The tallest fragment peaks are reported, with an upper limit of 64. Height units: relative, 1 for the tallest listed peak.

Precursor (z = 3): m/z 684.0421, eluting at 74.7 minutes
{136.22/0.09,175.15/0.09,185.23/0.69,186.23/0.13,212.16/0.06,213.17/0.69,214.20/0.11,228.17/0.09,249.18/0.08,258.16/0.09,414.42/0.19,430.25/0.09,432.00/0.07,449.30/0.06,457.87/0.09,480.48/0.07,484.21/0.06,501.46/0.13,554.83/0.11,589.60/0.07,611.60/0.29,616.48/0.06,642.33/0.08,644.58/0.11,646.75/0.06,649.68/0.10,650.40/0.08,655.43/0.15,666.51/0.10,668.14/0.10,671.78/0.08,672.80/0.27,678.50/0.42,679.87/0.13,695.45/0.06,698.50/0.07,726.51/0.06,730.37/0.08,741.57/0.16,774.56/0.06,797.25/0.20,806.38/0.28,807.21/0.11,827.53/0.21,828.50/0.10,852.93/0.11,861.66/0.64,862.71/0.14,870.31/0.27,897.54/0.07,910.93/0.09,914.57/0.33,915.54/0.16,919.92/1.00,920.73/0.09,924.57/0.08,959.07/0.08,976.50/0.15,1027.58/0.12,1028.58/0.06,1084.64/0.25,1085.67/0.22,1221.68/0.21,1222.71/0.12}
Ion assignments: y(1) at 175.15, a(2) at 185.23, b(2) at 213.17, y(8)(2+) at 414.42, y(4) at 430.25, y(9)(2+) at 457.87, y(5) at 501.46, y(12)(2+) at 611.60, y(6) at 616.48, y(13)(2+) at 668.14, precursor-H2O(3+) at 678.50, b(6)-H2O at 698.50, y(7) at 730.37, y(14)(2+) at 741.57, y(15)(2+) at 806.38, y(8) at 827.53, y(8) M+1 at 828.50, y(16)(2+) at 870.31, y(9)-NH3 at 897.54, y(9) at 914.57, y(9) M+1 at 915.54, y(17)(2+) at 919.92, y(18)(2+) at 976.50, y(10) at 1027.58, y(10) M+1 at 1028.58, y(11) at 1084.64, y(11) M+1 at 1085.67, y(12) at 1221.68, y(12) M+1 at 1222.71
Rank 1: VLVQEFIHGISPNDAAALR (prob. 0.99)
Mods: none
Theoretical neutral mass: 2049.1007 Da
Error: +1.8 ppm
Intensity explained: 63%
Bonds covered: 16 of 18
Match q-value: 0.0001
Observed mass: 2049.104 Da
Order taken from the database: A16-L18

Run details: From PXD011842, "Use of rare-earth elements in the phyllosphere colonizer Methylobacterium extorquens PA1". Sample source (organism): Methylorubrum extorquens PA1. Recorded for this sample: strain: PA1; material: bacterial cells; setting: in planta (Arabidopsis thaliana phyllosphere). Proteins were proteolysed with trypsin. Fragmentation: HCD; instrument: Orbitrap Fusion. MS2 resolution: low (0.5 m/z tolerance).